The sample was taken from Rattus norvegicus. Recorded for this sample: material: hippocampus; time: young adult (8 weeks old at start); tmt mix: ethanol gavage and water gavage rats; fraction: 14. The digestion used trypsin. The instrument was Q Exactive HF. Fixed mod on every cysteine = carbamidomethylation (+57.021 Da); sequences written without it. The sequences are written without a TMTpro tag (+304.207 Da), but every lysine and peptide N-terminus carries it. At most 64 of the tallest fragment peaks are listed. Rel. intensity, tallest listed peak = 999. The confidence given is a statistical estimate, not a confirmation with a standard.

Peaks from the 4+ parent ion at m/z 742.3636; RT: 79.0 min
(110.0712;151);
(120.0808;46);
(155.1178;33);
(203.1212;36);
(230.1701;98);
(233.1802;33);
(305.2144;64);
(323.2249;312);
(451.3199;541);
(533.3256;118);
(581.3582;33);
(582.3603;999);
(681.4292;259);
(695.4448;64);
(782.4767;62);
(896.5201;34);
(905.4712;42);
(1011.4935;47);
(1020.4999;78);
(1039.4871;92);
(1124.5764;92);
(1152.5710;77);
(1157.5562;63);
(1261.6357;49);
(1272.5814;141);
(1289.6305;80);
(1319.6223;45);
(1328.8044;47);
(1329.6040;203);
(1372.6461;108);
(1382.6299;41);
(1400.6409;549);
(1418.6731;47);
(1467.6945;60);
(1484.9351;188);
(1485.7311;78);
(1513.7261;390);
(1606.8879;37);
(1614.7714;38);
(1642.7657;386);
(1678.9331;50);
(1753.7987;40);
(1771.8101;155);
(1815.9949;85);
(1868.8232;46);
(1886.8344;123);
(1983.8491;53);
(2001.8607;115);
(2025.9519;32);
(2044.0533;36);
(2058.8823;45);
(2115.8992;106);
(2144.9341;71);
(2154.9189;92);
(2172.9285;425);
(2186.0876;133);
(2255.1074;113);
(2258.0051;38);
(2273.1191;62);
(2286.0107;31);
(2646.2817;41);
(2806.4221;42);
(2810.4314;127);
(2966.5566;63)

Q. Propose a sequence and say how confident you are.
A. LDWGEDHDGALEEDDGGGLVMK (prob. 99%)

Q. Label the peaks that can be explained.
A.
582.3603 y2
1400.6409 b10
451.3199 y1
2172.9285 b18
1513.7261 b11
1642.7657 b12
681.4292 y3
1329.6040 b9
1771.8101 b13
110.0712 imm(H)
1272.5814 b8
1886.8344 b14
533.3256 b2
2001.8607 b15
1372.6461 a10
2115.8992 b17
2154.9189 b18-H2O
1485.7311 a11
1020.4999 b6
2144.9341 a18
305.2144 cleaved tag
1157.5562 b7
1983.8491 b15-H2O
1868.8232 b14-H2O
2058.8823 b16
905.4712 b5
1382.6299 b10-H2O
1753.7987 b13-H2O
1614.7714 a12
2258.0051 a19
2286.0107 b19

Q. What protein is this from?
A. Dmx-like 2 (Dmxl2, F1M3W5), residues 1977 to 1998.

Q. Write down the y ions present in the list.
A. y1, y2 and y3.

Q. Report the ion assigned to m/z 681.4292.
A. m/z 681.4292: y3, the last 3 residues (VMK), charge 1+.

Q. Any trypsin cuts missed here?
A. Missed cleavages: none.